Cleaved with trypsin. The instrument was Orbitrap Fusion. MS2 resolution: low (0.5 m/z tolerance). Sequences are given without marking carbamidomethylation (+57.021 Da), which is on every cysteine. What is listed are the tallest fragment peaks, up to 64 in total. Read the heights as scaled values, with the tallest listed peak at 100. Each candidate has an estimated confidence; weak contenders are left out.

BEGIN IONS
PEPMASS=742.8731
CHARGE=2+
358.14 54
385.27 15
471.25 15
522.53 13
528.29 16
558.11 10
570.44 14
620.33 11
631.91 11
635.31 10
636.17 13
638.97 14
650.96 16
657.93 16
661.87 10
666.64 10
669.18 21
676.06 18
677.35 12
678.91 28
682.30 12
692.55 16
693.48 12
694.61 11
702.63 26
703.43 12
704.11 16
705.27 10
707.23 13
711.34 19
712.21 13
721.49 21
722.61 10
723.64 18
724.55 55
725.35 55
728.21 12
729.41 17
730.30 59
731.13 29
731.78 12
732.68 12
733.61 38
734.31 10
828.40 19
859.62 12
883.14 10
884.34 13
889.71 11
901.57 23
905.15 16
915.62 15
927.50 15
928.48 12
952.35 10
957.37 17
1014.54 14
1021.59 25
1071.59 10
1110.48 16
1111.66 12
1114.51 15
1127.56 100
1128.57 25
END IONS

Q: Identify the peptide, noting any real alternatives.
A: DVDDIVNWGIPNK (99%)

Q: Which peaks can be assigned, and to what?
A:
1127.56	b10
358.14	y3
733.61	p-H2O(2+)
1128.57	b10 M+1
828.40	y7
957.37	b8
1110.48	b10-NH3
528.29	y5
471.25	y4
927.50	y8
1014.54	b9
1111.66	b10-NH3 M+1
558.11	b5

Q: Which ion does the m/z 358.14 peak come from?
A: The ion at m/z 358.14 is y3, corresponding to the last 3 residues (PNK), charge 1+.